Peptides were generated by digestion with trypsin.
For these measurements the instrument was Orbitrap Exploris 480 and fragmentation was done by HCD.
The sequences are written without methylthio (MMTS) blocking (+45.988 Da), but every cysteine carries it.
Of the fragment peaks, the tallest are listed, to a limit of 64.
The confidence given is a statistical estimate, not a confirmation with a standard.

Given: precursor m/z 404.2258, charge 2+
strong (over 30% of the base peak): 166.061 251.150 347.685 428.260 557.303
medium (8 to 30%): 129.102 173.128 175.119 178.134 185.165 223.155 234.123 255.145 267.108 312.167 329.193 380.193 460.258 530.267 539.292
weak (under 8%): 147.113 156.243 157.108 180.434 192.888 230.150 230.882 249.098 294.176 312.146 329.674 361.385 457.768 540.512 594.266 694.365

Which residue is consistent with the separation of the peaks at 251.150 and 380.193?
With a residue mass of 129.043, glutamate (E) matches the gap of 129.043.

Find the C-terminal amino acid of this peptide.
The residue is arginine (R).

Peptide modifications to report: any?
None.

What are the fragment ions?
157.11 y1-18; 175.12 y1; 223.16 a2; 249.10 int. HE-18; 251.15 b2; 255.15 y2-17; 267.11 int. HE; 312.17 y3-17; 329.19 y3; 347.69 y6(2+); 380.19 b3; 428.26 y4; 539.29 y5-18; 557.30 y5; 694.37 y6

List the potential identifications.
LHEVGPR (99%)